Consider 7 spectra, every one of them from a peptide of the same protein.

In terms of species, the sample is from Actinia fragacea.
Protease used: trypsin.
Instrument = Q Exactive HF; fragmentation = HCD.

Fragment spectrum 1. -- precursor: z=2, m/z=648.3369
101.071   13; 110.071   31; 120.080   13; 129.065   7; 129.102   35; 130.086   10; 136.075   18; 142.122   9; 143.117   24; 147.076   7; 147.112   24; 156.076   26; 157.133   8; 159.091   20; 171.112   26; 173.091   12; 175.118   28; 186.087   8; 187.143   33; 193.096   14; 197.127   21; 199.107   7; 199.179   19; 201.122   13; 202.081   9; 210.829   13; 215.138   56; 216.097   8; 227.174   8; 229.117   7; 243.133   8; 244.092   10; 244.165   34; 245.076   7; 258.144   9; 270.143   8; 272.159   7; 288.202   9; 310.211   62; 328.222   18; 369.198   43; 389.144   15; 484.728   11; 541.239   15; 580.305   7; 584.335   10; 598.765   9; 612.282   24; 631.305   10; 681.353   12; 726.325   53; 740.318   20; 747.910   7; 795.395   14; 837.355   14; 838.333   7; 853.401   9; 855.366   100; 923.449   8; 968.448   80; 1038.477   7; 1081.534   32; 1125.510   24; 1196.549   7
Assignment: LTIIENAGDGHR
Estimated confidence: 99%
Annotation:
101.071   13 = AG-CO internal; 110.071   31 = H immonium; 120.080   13 = none; 129.065   7 = AG internal; 129.102   35 = none; 130.086   10 = none; 136.075   18 = none; 142.122   9 = none; 143.117   24 = none; 147.076   7 = none; 147.112   24 = none; 156.076   26 = none; 157.133   8 = none; 159.091   20 = none; 171.112   26 = none; 173.091   12 = none; 175.118   28 = y1; 186.087   8 = NA internal; 187.143   33 = a2; 193.096   14 = none; 197.127   21 = b2-H2O; 199.107   7 = none; 199.179   19 = II-CO internal; 201.122   13 = none; 202.081   9 = none; 210.829   13 = none; 215.138   56 = b2; 216.097   8 = EN-CO internal; 227.174   8 = II internal; 229.117   7 = none; 243.133   8 = IE internal; 244.092   10 = EN internal; 244.165   34 = none; 245.076   7 = none; 258.144   9 = none; 270.143   8 = none; 272.159   7 = none; 288.202   9 = none; 310.211   62 = b3-H2O; 328.222   18 = b3; 369.198   43 = y3; 389.144   15 = none; 484.728   11 = y9(2+); 541.239   15 = none; 580.305   7 = none; 584.335   10 = none; 598.765   9 = none; 612.282   24 = y6; 631.305   10 = none; 681.353   12 = none; 726.325   53 = y7; 740.318   20 = none; 747.910   7 = none; 795.395   14 = none; 837.355   14 = y8-H2O; 838.333   7 = y8-NH3; 853.401   9 = none; 855.366   100 = y8; 923.449   8 = none; 968.448   80 = y9; 1038.477   7 = none; 1081.534   32 = y10; 1125.510   24 = none; 1196.549   7 = none

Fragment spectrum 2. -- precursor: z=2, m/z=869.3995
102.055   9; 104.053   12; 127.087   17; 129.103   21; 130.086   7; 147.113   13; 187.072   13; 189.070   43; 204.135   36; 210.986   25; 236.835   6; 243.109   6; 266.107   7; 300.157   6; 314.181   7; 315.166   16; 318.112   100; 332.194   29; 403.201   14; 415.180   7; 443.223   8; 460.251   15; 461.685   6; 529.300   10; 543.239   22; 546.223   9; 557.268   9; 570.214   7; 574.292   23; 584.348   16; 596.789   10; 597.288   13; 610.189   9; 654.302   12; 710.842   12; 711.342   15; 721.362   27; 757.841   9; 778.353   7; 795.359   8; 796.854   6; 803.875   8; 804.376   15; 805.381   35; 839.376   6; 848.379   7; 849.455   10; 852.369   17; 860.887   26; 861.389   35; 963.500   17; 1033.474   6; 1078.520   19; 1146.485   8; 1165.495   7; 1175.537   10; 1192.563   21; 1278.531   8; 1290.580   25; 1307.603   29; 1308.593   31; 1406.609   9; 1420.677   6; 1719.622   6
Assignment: MGEIDNDNKFNQQGK
Estimated confidence: 99%
Annotation:
102.055   9 = E immonium; 104.053   12 = M immonium; 127.087   17 = none; 129.103   21 = y1-H2O; 130.086   7 = y1-NH3; 147.113   13 = y1; 187.072   13 = GE internal; 189.070   43 = b2; 204.135   36 = y2; 210.986   25 = none; 236.835   6 = none; 243.109   6 = NQ internal; 266.107   7 = none; 300.157   6 = GEI internal; 314.181   7 = y3-H2O; 315.166   16 = y3-NH3; 318.112   100 = b3; 332.194   29 = y3; 403.201   14 = none; 415.180   7 = GEID internal; 443.223   8 = y4-NH3; 460.251   15 = y4; 461.685   6 = none; 529.300   10 = none; 543.239   22 = none; 546.223   9 = b5; 557.268   9 = y5-NH3; 570.214   7 = none; 574.292   23 = y5; 584.348   16 = none; 596.789   10 = y10(2+); 597.288   13 = y10(2+) M+1; 610.189   9 = none; 654.302   12 = y11(2+); 710.842   12 = y12(2+); 711.342   15 = y12(2+) M+1; 721.362   27 = y6; 757.841   9 = none; 778.353   7 = none; 795.359   8 = y14-NH3(2+); 796.854   6 = none; 803.875   8 = y14(2+); 804.376   15 = none; 805.381   35 = none; 839.376   6 = none; 848.379   7 = none; 849.455   10 = y7; 852.369   17 = none; 860.887   26 = parent-NH3(2+); 861.389   35 = parent-NH3(2+) M+1; 963.500   17 = y8; 1033.474   6 = none; 1078.520   19 = y9; 1146.485   8 = b10-H2O; 1165.495   7 = none; 1175.537   10 = y10-NH3; 1192.563   21 = y10; 1278.531   8 = b11; 1290.580   25 = y11-NH3; 1307.603   29 = y11; 1308.593   31 = none; 1406.609   9 = b12; 1420.677   6 = y12; 1719.622   6 = none

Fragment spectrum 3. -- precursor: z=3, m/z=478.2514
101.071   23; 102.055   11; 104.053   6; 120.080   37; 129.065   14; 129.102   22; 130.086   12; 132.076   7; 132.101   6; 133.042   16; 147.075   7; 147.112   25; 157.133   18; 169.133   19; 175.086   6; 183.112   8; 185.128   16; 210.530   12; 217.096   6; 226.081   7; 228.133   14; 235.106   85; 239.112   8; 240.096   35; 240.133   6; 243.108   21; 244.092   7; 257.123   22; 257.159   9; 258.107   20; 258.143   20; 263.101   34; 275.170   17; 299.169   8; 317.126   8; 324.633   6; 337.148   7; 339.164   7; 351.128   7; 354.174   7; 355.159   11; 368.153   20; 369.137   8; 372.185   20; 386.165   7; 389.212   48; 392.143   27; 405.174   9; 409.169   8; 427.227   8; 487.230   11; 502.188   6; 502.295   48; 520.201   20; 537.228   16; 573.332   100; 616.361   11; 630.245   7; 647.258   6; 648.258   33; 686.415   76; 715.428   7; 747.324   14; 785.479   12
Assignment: DFEQQVLALNQK
Estimated confidence: 99%
Annotation:
101.071   23 = Q immonium; 102.055   11 = E immonium; 104.053   6 = none; 120.080   37 = F immonium; 129.065   14 = none; 129.102   22 = y1-H2O; 130.086   12 = y1-NH3; 132.076   7 = none; 132.101   6 = none; 133.042   16 = none; 147.075   7 = none; 147.112   25 = y1; 157.133   18 = LA-CO internal; 169.133   19 = none; 175.086   6 = none; 183.112   8 = none; 185.128   16 = LA internal; 210.530   12 = none; 217.096   6 = none; 226.081   7 = none; 228.133   14 = QV internal; 235.106   85 = a2; 239.112   8 = none; 240.096   35 = EQ-H2O internal; 240.133   6 = none; 243.108   21 = NQ internal; 244.092   7 = none; 257.123   22 = QQ internal; 257.159   9 = y2-H2O; 258.107   20 = EQ internal; 258.143   20 = y2-NH3; 263.101   34 = b2; 275.170   17 = y2; 299.169   8 = ALN internal; 317.126   8 = none; 324.633   6 = none; 337.148   7 = none; 339.164   7 = none; 351.128   7 = none; 354.174   7 = none; 355.159   11 = none; 368.153   20 = EQQ-H2O internal; 369.137   8 = none; 372.185   20 = y3-NH3; 386.165   7 = EQQ internal; 389.212   48 = y3; 392.143   27 = b3; 405.174   9 = FEQ internal; 409.169   8 = none; 427.227   8 = ALNQ internal; 487.230   11 = none; 502.188   6 = b4-H2O; 502.295   48 = y4; 520.201   20 = b4; 537.228   16 = none; 573.332   100 = y5; 616.361   11 = none; 630.245   7 = b5-H2O; 647.258   6 = none; 648.258   33 = b5; 686.415   76 = y6; 715.428   7 = none; 747.324   14 = b6; 785.479   12 = y7

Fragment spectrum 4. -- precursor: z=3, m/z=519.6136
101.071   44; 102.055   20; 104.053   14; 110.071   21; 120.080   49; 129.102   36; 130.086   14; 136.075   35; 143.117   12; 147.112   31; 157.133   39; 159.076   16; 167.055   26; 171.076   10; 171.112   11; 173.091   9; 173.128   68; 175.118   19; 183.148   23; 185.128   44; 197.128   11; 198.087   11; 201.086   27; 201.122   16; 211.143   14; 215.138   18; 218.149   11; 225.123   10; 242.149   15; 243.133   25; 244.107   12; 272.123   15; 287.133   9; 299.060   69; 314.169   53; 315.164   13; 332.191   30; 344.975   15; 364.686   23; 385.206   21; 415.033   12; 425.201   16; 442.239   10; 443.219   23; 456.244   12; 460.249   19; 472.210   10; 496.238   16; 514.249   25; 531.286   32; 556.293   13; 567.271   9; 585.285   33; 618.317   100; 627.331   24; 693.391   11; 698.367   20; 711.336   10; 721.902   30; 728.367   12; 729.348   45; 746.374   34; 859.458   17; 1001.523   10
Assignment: IAELEAALQSAQNAK
Estimated confidence: 99%
Annotation:
101.071   44 = Q immonium; 102.055   20 = E immonium; 104.053   14 = none; 110.071   21 = none; 120.080   49 = none; 129.102   36 = y1-H2O; 130.086   14 = y1-NH3; 136.075   35 = none; 143.117   12 = none; 147.112   31 = y1; 157.133   39 = a2; 159.076   16 = SA internal; 167.055   26 = none; 171.076   10 = none; 171.112   11 = none; 173.091   9 = AE-CO internal; 173.128   68 = none; 175.118   19 = none; 183.148   23 = none; 185.128   44 = b2; 197.128   11 = none; 198.087   11 = none; 201.086   27 = AE internal; 201.122   16 = y2-NH3; 211.143   14 = none; 215.138   18 = EL-CO internal; 218.149   11 = y2; 225.123   10 = EL-H2O internal; 242.149   15 = LQ internal; 243.133   25 = EL internal; 244.107   12 = none; 272.123   15 = EAA internal; 287.133   9 = QSA internal; 299.060   69 = none; 314.169   53 = b3; 315.164   13 = y3-NH3; 332.191   30 = y3; 344.975   15 = none; 364.686   23 = y7-H2O(2+); 385.206   21 = LEAA internal; 415.033   12 = none; 425.201   16 = none; 442.239   10 = y4-H2O; 443.219   23 = y4-NH3; 456.244   12 = none; 460.249   19 = y4; 472.210   10 = none; 496.238   16 = none; 514.249   25 = none; 531.286   32 = y5; 556.293   13 = b5; 567.271   9 = none; 585.285   33 = none; 618.317   100 = y6; 627.331   24 = b6; 693.391   11 = none; 698.367   20 = b7; 711.336   10 = none; 721.902   30 = none; 728.367   12 = y7-H2O; 729.348   45 = y7-NH3; 746.374   34 = y7; 859.458   17 = y8; 1001.523   10 = y10

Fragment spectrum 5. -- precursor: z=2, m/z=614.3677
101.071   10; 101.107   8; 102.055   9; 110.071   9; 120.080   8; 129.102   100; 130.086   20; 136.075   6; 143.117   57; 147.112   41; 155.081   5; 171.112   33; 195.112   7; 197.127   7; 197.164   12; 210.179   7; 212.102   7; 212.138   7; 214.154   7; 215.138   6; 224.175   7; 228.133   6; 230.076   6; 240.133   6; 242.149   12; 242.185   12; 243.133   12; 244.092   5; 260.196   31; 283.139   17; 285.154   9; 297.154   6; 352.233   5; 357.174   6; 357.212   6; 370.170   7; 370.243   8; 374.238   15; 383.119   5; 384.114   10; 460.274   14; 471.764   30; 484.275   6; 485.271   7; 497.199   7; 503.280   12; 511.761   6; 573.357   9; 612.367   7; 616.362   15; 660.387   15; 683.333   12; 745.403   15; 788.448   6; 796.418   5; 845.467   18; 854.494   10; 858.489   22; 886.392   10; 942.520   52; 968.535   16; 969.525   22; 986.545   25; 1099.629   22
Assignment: KLQLEIENLK
Estimated confidence: 99%
Annotation:
101.071   10 = Q immonium; 101.107   8 = a1; 102.055   9 = E immonium; 110.071   9 = none; 120.080   8 = none; 129.102   100 = y1-H2O; 130.086   20 = y1-NH3; 136.075   6 = none; 143.117   57 = none; 147.112   41 = y1; 155.081   5 = none; 171.112   33 = none; 195.112   7 = none; 197.127   7 = none; 197.164   12 = none; 210.179   7 = none; 212.102   7 = none; 212.138   7 = none; 214.154   7 = none; 215.138   6 = none; 224.175   7 = b2-H2O; 228.133   6 = none; 230.076   6 = none; 240.133   6 = none; 242.149   12 = none; 242.185   12 = b2; 243.133   12 = none; 244.092   5 = none; 260.196   31 = y2; 283.139   17 = none; 285.154   9 = none; 297.154   6 = none; 352.233   5 = b3-H2O; 357.174   6 = IEN internal; 357.212   6 = y3-NH3; 370.170   7 = none; 370.243   8 = b3; 374.238   15 = y3; 383.119   5 = none; 384.114   10 = none; 460.274   14 = none; 471.764   30 = none; 484.275   6 = LQLE internal; 485.271   7 = y4-H2O; 497.199   7 = none; 503.280   12 = y4; 511.761   6 = none; 573.357   9 = none; 612.367   7 = b5; 616.362   15 = y5; 660.387   15 = none; 683.333   12 = none; 745.403   15 = y6; 788.448   6 = none; 796.418   5 = none; 845.467   18 = none; 854.494   10 = b7; 858.489   22 = y7; 886.392   10 = none; 942.520   52 = none; 968.535   16 = b8; 969.525   22 = y8-NH3; 986.545   25 = y8; 1099.629   22 = y9

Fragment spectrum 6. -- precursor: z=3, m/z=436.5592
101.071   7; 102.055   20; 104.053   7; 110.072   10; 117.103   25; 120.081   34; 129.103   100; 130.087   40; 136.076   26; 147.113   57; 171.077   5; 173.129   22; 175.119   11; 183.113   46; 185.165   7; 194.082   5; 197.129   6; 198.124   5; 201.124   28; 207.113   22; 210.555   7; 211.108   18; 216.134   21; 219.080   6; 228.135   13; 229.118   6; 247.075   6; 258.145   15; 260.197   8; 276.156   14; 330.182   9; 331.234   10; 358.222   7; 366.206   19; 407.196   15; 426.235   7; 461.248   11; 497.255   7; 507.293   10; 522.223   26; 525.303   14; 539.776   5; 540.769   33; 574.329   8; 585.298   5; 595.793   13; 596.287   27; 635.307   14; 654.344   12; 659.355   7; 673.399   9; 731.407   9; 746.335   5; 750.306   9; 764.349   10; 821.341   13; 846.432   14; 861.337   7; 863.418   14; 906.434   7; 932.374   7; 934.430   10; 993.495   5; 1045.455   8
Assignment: VQSFDERDALK
Estimated confidence: 99%
Annotation:
101.071   7 = Q immonium; 102.055   20 = E immonium; 104.053   7 = none; 110.072   10 = none; 117.103   25 = none; 120.081   34 = F immonium; 129.103   100 = y1-H2O; 130.087   40 = y1-NH3; 136.076   26 = none; 147.113   57 = y1; 171.077   5 = none; 173.129   22 = none; 175.119   11 = none; 183.113   46 = none; 185.165   7 = none; 194.082   5 = none; 197.129   6 = none; 198.124   5 = none; 201.124   28 = none; 207.113   22 = none; 210.555   7 = none; 211.108   18 = b2-NH3; 216.134   21 = none; 219.080   6 = none; 228.135   13 = b2; 229.118   6 = none; 247.075   6 = none; 258.145   15 = none; 260.197   8 = y2; 276.156   14 = none; 330.182   9 = none; 331.234   10 = y3; 358.222   7 = none; 366.206   19 = y6(2+); 407.196   15 = none; 426.235   7 = none; 461.248   11 = none; 497.255   7 = y8(2+); 507.293   10 = none; 522.223   26 = none; 525.303   14 = none; 539.776   5 = none; 540.769   33 = y9(2+); 574.329   8 = none; 585.298   5 = none; 595.793   13 = y10-H2O(2+); 596.287   27 = y10-NH3(2+); 635.307   14 = none; 654.344   12 = none; 659.355   7 = none; 673.399   9 = none; 731.407   9 = y6; 746.335   5 = none; 750.306   9 = none; 764.349   10 = none; 821.341   13 = none; 846.432   14 = y7; 861.337   7 = none; 863.418   14 = none; 906.434   7 = none; 932.374   7 = none; 934.430   10 = none; 993.495   5 = y8; 1045.455   8 = none
Probable second peptide in the scan: EVSKVEIDMEK (3+), giving b2 229.118, y2 276.156, y3 407.196, y4 522.223, y5 635.307, y6 764.349, y7 863.418

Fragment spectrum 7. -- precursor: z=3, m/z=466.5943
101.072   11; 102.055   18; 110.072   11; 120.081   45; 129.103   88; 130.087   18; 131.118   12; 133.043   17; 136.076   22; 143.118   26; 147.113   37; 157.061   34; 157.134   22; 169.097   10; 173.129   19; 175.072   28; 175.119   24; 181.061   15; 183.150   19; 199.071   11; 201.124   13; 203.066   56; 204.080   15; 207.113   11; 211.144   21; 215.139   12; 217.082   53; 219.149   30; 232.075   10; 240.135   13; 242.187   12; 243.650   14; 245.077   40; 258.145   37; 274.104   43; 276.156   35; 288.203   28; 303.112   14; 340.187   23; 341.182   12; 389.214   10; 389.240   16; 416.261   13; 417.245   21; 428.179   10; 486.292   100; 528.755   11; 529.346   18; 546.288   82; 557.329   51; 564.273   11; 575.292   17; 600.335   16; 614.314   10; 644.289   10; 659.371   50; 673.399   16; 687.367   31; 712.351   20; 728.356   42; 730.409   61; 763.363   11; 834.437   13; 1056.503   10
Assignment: DELKQNIAPLEK
Estimated confidence: 99%
Annotation:
101.072   11 = Q immonium; 102.055   18 = E immonium; 110.072   11 = none; 120.081   45 = none; 129.103   88 = y1-H2O; 130.087   18 = y1-NH3; 131.118   12 = none; 133.043   17 = none; 136.076   22 = none; 143.118   26 = none; 147.113   37 = y1; 157.061   34 = none; 157.134   22 = none; 169.097   10 = none; 173.129   19 = none; 175.072   28 = none; 175.119   24 = none; 181.061   15 = none; 183.150   19 = none; 199.071   11 = none; 201.124   13 = none; 203.066   56 = none; 204.080   15 = none; 207.113   11 = none; 211.144   21 = none; 215.139   12 = none; 217.082   53 = a2; 219.149   30 = none; 232.075   10 = none; 240.135   13 = none; 242.187   12 = none; 243.650   14 = y4(2+); 245.077   40 = b2; 258.145   37 = y2-H2O; 274.104   43 = none; 276.156   35 = y2; 288.203   28 = none; 303.112   14 = none; 340.187   23 = PLE internal; 341.182   12 = none; 389.214   10 = none; 389.240   16 = y3; 416.261   13 = none; 417.245   21 = none; 428.179   10 = none; 486.292   100 = y4; 528.755   11 = none; 529.346   18 = none; 546.288   82 = none; 557.329   51 = y5; 564.273   11 = none; 575.292   17 = none; 600.335   16 = none; 614.314   10 = b5; 644.289   10 = none; 659.371   50 = none; 673.399   16 = none; 687.367   31 = none; 712.351   20 = none; 728.356   42 = b6; 730.409   61 = none; 763.363   11 = none; 834.437   13 = none; 1056.503   10 = none
Probable second peptide in the scan: IC(cam)AAC(cam)LHWGNAK (3+), giving y4 389.214, y5 575.292, y6 712.351, y9 1056.503

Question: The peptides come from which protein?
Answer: Major antigen-like (LOC116302485, A0A6P8ILG1, Actinia tenebrosa).